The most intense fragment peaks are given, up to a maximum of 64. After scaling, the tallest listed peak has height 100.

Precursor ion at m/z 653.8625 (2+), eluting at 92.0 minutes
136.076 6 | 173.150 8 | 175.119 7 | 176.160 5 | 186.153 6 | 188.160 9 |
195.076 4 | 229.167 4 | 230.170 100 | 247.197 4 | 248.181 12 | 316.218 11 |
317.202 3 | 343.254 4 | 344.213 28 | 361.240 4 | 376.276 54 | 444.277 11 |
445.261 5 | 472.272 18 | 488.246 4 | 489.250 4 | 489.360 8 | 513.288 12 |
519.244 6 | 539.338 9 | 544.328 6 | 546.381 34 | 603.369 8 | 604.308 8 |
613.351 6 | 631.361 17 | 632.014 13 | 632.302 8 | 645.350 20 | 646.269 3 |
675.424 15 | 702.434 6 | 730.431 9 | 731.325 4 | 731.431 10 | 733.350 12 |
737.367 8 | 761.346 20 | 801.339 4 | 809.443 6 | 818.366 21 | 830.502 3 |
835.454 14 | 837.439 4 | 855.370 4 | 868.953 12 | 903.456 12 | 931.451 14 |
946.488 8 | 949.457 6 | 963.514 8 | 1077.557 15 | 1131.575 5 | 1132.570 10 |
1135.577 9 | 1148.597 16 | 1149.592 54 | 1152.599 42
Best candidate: [+229.1629]-NQC[+57.0215]EGIK[+229.1629] [0.99]
Modified residues: a TMT 6/10/11-plex tag on the N-terminus, carbamidomethylation on C3 and a TMT 6/10/11-plex tag on K7
Monoisotopic mass: 1305.7117 Da
Error: -0.9 ppm
From protein: Exportin-1 (XPO1, O14980)
Protein's organism: Homo sapiens
Interpreted peaks:
| m/z | ion |
|---|---|
| 230.17 | tag ion |
| 376.28 | y1 |
| 546.38 | y3 |
| 344.21 | b1 |
| 818.37 | b5 |
| 645.35 | p-NH3^2 |
| 761.35 | b4 |
| 472.27 | b2 |
| 675.42 | y4 |
| 835.45 | y5 |
| 931.45 | b6 |
| 903.46 | a6 |
| 733.35 | a4 |
| 444.28 | a2 |
| 316.22 | a1 |
| 489.36 | y2 |
| 946.49 | y6-NH3 |
| 604.31 | a3 |
| 632.30 | b3 |
| 963.51 | y6 |
| 801.34 | b5-NH3 |

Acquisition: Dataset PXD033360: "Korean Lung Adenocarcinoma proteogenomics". This sample is of Homo sapiens origin. Recorded for this sample: material: lung tissue; clinical group: never-smoker lung adenocarcinoma without EGFR or ALK alteration; extract: tryptic peptides, high-pH reversed-phase fraction, global proteome; fraction: 9. Peptides were generated by digestion with trypsin. Mass spectrometer: Q Exactive. Fragmentation method: HCD.